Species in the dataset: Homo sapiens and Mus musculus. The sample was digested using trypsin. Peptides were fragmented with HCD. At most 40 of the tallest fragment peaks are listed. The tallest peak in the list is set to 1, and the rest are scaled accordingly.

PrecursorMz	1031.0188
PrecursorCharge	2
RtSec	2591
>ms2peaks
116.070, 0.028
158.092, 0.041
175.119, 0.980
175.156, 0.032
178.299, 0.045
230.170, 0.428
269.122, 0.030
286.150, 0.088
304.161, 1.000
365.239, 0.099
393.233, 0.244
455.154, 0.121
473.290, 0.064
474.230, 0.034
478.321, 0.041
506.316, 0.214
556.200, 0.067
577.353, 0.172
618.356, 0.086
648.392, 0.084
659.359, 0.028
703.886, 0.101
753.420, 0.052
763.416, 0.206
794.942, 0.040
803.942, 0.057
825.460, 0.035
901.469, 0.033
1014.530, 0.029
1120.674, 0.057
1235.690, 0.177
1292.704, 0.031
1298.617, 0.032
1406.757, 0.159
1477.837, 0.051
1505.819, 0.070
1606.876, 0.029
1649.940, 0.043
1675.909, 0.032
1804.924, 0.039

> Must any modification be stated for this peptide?
Yes. Mods: a TMT 6/10/11-plex tag on the N-terminus, a TMT 6/10/11-plex tag on K6 and trioxidation on C12.

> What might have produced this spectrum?
1. [+229.1629]-YLAADK[+229.1629]DGNVTC[+47.9847]ER [0.90]

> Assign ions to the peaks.
304.161: y2
175.119: y1
230.170: tag ion
393.233: b1
506.316: b2
763.416: b5
1235.690: b7
577.353: b3
1406.757: b9
455.154: y3
703.886: b9^2
365.239: a1
286.150: y2-H2O
618.356: b7^2
648.392: b4
1505.819: b10
556.200: y4
473.290: int(DK[+229.1629])
1120.674: b6
803.942: b11^2
753.420: b10^2
1477.837: a10
158.092: y1-NH3
478.321: a2
794.942: b11-H2O^2
1298.617: y9
1606.876: b11
659.359: int(ADK[+229.1629]D)